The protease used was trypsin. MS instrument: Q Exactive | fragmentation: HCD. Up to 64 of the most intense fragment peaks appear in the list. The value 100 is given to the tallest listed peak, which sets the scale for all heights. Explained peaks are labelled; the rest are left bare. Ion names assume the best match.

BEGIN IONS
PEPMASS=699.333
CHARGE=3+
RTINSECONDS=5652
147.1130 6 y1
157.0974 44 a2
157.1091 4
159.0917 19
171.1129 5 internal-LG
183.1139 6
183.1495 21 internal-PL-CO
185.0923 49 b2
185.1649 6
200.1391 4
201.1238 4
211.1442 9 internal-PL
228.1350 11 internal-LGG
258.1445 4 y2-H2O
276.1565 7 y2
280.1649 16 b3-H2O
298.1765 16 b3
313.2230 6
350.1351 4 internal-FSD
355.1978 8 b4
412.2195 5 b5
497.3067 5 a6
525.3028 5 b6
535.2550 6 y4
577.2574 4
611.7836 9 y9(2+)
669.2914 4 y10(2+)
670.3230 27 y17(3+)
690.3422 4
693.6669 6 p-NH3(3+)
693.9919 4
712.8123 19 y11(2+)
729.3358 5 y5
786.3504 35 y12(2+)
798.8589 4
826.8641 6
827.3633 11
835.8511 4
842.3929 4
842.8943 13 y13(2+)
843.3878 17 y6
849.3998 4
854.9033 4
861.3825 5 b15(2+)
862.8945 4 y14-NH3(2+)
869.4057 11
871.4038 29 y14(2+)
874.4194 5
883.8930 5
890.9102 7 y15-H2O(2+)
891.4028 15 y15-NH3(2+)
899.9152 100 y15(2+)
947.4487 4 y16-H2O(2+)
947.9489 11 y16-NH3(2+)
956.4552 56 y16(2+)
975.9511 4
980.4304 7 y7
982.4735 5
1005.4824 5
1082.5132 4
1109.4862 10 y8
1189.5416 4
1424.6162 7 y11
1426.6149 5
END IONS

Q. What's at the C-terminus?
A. Lysine [K].

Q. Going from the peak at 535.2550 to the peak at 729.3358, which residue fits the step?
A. The step is 194.0808; histidine (H) with carbamidomethylation has residue mass 194.0804 and matches it.

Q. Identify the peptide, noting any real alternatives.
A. SPLGGIFSDIEHNH[Carbamidomethyl]C[Carbamidomethyl]VEK
Match probability: 90%
Alternative assignments: none